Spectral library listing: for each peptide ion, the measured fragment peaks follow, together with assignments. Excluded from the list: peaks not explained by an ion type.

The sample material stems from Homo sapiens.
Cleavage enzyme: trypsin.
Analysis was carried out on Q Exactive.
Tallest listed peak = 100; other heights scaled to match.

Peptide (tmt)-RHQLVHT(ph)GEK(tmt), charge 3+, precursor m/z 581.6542
110.071=100 Imm-H
230.170=56 tag ion
262.168=17 b2(2+)
317.684=14 b3-NH3(2+)
326.197=33 b3(2+)
376.274=31 y1
382.739=29 b4(2+)
386.271=19 b1
391.720=30 y5-H3PO4(2+)
432.274=17 b5(2+)
505.318=12 y2
506.303=17 b2-NH3
542.321=17 b7-H3PO4(2+)
548.993=60 prec-H3PO4(3+)
562.339=49 y3
634.362=31 b3-NH3
645.374=47 y4-H3PO4
651.388=15 b3
736.475=28 a4
747.441=24 b4-NH3
764.471=18 b4
782.433=30 y5-H3PO4
835.545=37 a5
863.539=20 b5
Match confidence: probable, 90%

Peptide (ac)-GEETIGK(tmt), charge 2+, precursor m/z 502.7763
213.087=18 ET-H2O internal
229.082=20 b2
230.170=22 tag ion
231.097=3 ET internal
241.081=16 EE-H2O internal
259.092=10 EE internal
340.114=1 b3-H2O
358.124=6 b3
376.275=15 y1
433.297=100 y2
441.161=7 b4-H2O
459.171=2 b4
546.381=25 y3
647.428=12 y4
758.460=2 y5-H2O
Match confidence: secure, 99%

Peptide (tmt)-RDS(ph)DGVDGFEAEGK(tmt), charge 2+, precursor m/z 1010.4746
120.080=7 Imm-F
230.170=100 tag ion
376.275=19 y1
386.270=18 b1
433.296=26 y2
484.272=7 b2-NH3
501.297=15 b2
562.340=8 y3
570.321=10 b3-H3PO4
633.377=12 y4
668.319=14 y11-NH3(2+)
685.345=49 b4-H3PO4
783.324=5 b4
956.461=15 b7-H3PO4
966.507=19 y7
1237.621=14 y10
1238.626=19 y10+i
Match confidence: secure, 99%

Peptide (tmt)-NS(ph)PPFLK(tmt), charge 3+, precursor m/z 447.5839
120.081=7 Imm-F
230.170=58 tag ion
316.217=7 a1
344.212=42 b1
376.275=100 y1
413.234=93 b2-H3PO4
489.358=85 y2
510.286=43 b3-H3PO4
511.210=16 b2
636.426=21 y3
733.478=7 y4
754.406=4 b5-H3PO4
Match confidence: secure, 99%

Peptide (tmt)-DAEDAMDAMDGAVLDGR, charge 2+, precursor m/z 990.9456
112.086=12 Imm-R-NH3
158.092=19 y1-NH3
175.118=38 y1
215.114=7 y2-NH3
230.169=42 tag ion
232.139=100 y2
244.092=11 DGA internal
247.073=7 MD internal
345.196=27 b1
347.166=10 y3
388.238=10 a2
517.282=9 a3
545.273=15 b3
660.301=52 b4
687.376=43 y7
731.339=23 b5
977.407=14 b7
1004.483=16 y10
Match confidence: secure, 99%

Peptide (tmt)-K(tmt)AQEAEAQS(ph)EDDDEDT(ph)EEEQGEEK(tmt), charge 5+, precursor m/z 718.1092
187.071=9 GE internal
230.170=44 tag ion
241.081=27 EE-H2O internal
245.076=10 ED internal
259.092=10 EE internal
376.275=76 y1
393.765=11 b3(2+)
401.218=7 y5-H2O(2+)
458.286=38 b4(2+)
487.307=13 y2-H2O
493.805=29 b5(2+)
505.317=67 y2
558.326=100 b6(2+)
593.844=62 b7(2+)
634.360=24 y3
657.874=17 b8(2+)
673.371=9 y4-H2O
691.381=72 y4
802.413=15 y5-NH3
814.418=13 b11-H3PO4(2+)
819.439=11 y5
871.931=9 b12-H3PO4(2+)
929.446=16 b13-H3PO4(2+)
948.480=8 y6
1115.644=10 b6
1186.676=8 b7
Match confidence: secure, 99%